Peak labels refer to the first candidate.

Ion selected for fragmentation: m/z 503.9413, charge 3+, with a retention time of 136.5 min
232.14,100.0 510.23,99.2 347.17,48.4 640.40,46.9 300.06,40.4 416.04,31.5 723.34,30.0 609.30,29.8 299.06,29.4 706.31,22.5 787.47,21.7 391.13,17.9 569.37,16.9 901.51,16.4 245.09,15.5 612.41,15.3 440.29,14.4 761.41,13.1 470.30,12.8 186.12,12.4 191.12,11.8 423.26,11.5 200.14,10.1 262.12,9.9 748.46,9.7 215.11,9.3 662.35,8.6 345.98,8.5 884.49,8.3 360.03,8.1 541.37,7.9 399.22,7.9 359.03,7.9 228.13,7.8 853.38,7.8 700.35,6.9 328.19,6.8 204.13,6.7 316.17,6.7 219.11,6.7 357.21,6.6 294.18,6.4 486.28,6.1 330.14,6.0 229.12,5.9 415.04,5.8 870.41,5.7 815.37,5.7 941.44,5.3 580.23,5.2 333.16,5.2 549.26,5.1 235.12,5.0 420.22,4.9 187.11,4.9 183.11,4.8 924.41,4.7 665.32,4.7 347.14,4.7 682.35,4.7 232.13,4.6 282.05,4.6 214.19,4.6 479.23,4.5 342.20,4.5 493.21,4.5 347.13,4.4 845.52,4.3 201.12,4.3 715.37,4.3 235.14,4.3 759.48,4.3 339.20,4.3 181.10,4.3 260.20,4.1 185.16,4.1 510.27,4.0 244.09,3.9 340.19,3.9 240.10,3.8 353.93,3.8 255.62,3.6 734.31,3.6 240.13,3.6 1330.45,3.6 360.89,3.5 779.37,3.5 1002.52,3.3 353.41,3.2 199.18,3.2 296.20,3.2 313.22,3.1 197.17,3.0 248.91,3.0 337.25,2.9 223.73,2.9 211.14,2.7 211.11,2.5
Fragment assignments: 232.14 -> y2 +GR, 347.17 -> y3 +D, 510.23 -> y4 +Y, 255.62 -> y4^2, 609.30 -> y5 +V, 723.34 -> y6 +N, 870.41 -> y7 +F, 941.44 -> y8 +A, 357.21 -> b3 +KLD, 470.30 -> b4 +L, 569.37 -> b5 +V, 640.40 -> b6 +A, 787.47 -> b7 +F, 901.51 -> b8 +N, 215.11 -> y2-NH3, 330.14 -> y3-NH3, 493.21 -> y4-NH3, 706.31 -> y6-NH3, 853.38 -> y7-NH3, 924.41 -> y8-NH3, 339.20 -> b3-H2O, 340.19 -> b3-NH3, 884.49 -> b8-NH3, 214.19 -> a2, 541.37 -> a5, 612.41 -> a6, 759.48 -> a7, 191.12 -> internal AF-CO, 201.12 -> internal LD-CO, 219.11 -> internal AF, 229.12 -> internal LD, 262.12 -> internal FN, 328.19 -> internal DLV, 333.16 -> internal AFN, 342.20 -> internal LDL, 399.22 -> internal DLVA
Candidates: {"KLDLVAFNVYDGR": "99%"}
Modified residues: none
Molecular formula: C69H108N18O20
Calculated mass: 1508.7987 Da
Bonds covered: 9 of 12

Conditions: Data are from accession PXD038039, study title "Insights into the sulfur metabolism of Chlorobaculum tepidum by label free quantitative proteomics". The sample was obtained from Chlorobaculum tepidum TLS. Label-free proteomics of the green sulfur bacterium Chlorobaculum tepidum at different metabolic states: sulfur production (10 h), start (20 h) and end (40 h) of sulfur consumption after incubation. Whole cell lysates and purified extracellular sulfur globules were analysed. Sample conditions: material: whole cell lysate; time: 20 hours post incubation. The digestion used trypsin. Which fragmentation method? HCD.